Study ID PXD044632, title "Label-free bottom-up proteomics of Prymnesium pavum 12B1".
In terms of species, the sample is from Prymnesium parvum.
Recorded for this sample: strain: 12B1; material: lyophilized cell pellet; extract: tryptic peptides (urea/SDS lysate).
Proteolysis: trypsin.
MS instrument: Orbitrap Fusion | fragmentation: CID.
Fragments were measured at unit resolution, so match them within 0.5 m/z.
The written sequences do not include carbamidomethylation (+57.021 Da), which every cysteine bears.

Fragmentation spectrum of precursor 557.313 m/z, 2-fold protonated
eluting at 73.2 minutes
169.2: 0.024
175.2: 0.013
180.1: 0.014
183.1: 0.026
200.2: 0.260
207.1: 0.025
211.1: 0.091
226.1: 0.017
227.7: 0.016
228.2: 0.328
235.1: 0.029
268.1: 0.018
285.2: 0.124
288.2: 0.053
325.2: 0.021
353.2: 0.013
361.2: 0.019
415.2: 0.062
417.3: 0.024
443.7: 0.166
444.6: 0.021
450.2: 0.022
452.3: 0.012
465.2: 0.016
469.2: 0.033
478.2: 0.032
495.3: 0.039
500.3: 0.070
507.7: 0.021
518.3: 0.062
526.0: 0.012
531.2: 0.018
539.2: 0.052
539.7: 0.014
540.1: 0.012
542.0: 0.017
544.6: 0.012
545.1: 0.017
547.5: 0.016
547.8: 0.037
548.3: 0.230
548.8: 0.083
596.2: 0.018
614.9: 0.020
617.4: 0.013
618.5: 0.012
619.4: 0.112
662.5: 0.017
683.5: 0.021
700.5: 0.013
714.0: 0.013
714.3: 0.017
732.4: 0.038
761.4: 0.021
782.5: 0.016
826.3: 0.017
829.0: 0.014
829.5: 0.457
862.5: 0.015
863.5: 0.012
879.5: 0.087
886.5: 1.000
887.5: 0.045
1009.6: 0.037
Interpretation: NLGPITTELR
Confidence: almost certain, 99%
Modified residues: none | Chemical formula: C48H84N14O16 | Cleavages seen: 7 of 9 | Protein's organism: Prymnesium parvum | Measured neutral mass: 1112.611 Da | Order taken from the database: N1-L2, L9-R10
Peak labels: 200.2 a2 | 211.1 b2-17 | 228.2 b2 | 285.2 b3 | 288.2 y2 | 415.2 y7(2+) | 417.3 y3 | 443.7 y8(2+) | 478.2 b5-17 | 495.3 b5 | 518.3 y4 | 548.3 precursor-18(2+) | 619.4 y5 | 732.4 y6 | 829.5 y7 | 886.5 y8 | 887.5 y8 iso1